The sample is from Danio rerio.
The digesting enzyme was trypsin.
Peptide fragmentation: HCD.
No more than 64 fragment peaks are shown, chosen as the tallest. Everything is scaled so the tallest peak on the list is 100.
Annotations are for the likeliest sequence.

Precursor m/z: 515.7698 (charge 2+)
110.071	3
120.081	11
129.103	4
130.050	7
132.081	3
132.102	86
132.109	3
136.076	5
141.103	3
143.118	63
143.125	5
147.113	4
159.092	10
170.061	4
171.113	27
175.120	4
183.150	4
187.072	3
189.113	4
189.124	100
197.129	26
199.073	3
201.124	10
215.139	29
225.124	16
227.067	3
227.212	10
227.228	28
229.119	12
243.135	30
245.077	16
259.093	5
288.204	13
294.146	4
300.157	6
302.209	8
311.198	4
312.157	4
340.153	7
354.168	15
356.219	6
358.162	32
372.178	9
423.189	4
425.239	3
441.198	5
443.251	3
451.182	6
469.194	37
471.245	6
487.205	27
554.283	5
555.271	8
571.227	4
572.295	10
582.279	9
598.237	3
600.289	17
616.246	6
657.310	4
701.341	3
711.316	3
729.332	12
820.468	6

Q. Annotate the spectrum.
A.
132.102 → y1
171.113 → y2-H2O
189.124 → y2
201.124 → internal DL-CO
215.139 → a2
225.124 → b2-H2O
227.067 → internal ED-H2O
229.119 → internal DL
243.135 → b2
245.077 → internal ED
300.157 → internal ELG
302.209 → y3
340.153 → internal LED-H2O
354.168 → b3-H2O
356.219 → internal LEL
358.162 → internal LED
372.178 → b3
469.194 → b4-H2O
471.245 → internal LEDL
487.205 → b4
572.295 → a5
582.279 → b5-H2O
600.289 → b5
701.341 → a6
711.316 → b6-H2O
729.332 → b6

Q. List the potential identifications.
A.
* ELEDLELGL (prob. 99%)

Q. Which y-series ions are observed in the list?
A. y1, y2 and y3.